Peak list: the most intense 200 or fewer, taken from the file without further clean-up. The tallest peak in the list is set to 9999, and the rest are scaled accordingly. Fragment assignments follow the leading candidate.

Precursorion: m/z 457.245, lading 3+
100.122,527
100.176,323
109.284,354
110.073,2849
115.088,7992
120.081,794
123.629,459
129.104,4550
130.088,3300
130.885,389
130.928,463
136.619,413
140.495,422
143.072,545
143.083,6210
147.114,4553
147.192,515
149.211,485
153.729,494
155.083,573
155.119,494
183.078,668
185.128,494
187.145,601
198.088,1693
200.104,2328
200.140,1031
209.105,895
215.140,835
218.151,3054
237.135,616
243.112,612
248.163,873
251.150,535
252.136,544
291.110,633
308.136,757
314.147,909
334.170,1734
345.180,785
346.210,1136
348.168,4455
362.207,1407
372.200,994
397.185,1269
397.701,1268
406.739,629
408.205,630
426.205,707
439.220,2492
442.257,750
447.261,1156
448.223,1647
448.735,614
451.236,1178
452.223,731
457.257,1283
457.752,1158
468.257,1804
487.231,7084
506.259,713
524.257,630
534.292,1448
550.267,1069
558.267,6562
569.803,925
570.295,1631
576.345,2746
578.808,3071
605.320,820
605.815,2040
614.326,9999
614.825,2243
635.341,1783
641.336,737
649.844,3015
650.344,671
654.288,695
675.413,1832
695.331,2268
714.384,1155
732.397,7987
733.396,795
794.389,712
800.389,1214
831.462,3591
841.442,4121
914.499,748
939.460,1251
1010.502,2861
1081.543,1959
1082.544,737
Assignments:
* 147.114 = y1
* 248.163 = y2
* 362.207 = y3
* 576.345 = y5
* 675.413 = y6
* 406.739 = y7++
* 442.257 = y8++
* 372.200 = b3
* 487.231 = b4
* 558.267 = b5
* 695.331 = b6
* 348.168 = b6++
* 794.389 = b7
* 397.701 = b7++
* 448.223 = b8++
* 129.104 = y1-H2O
* 130.088 = y1-NH3
* 345.180 = y3-NH3
* 439.220 = b8-H2O++
* 110.073 = Imm-H
Peptide call: RTNDAHVTINTK, probability 90%
Modifications: none
Bonds covered: 9 of 11
Observed mass: 1368.713 Da
Order not shown by the fragments: R1-N3

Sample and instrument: The protease here was trypsin. Spectra from Orbitrap Fusion Lumos, fragmentation method HCD.